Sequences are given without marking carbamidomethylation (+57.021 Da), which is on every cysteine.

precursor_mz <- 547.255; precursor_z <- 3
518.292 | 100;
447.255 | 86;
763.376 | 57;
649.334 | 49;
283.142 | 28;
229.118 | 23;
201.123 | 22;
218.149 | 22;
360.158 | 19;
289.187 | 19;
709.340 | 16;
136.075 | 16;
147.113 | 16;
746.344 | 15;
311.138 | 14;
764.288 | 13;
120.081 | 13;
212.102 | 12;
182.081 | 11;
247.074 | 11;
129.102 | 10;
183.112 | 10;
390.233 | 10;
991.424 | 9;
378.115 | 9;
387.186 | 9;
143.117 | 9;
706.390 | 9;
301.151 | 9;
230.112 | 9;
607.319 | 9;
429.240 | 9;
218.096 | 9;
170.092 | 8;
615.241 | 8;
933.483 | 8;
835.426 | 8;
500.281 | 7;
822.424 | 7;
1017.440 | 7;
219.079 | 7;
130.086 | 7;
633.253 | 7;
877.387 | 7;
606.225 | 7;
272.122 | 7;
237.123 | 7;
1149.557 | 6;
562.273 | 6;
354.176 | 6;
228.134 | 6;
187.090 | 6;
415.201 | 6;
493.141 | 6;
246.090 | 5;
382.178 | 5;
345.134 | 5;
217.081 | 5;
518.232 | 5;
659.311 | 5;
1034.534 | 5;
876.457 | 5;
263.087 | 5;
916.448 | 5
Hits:
1) LDMMDTGLNMAGTAAK (firm)
Modified residues: none
Cleavages seen: 14 of 15
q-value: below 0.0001
Protein match: Neuropeptide (NEZAVI_LOCUS10464, A0A9P0HGL9)
Position in protein: 115-130
Organism: Nezara viridula
Neutral mass: 1638.743 Da
Fragment assignments: y1 (147.113); y2 (218.149); y3 (289.187); y4 (390.233); y5 (447.255); y6 (518.292); y7 (649.334); y8 (763.376); y9 (876.457); y10 (933.483); y11 (1034.534); y12 (1149.557); b2 (229.118); b3 (360.158); b5 (606.225); b7 (764.288); b8 (877.387); b9 (991.424); y1-H2O (129.102); y1-NH3 (130.086); y5-H2O (429.240); y6-H2O (500.281); y8-NH3 (746.344); y10-NH3 (916.448); a2 (201.123); internal AGT-H2O (212.102); internal DT (217.081); internal NM-CO (218.096); internal DM-CO (219.079); internal LN (228.134); internal AGT (230.112); internal NM (246.090); internal DM (247.074); internal MM (263.087); internal AGTA (301.151); internal DMM (378.115); internal DTGL (387.186); internal DMMD (493.141)

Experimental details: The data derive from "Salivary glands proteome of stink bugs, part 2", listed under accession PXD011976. Sample species: Nezara viridula. Sample conditions: material: salivary glands; sex and stage: mature female; extract: soluble protein extract, trypsin digest. Peptides were generated by digestion with trypsin. Instrument for these spectra: Q Exactive Plus.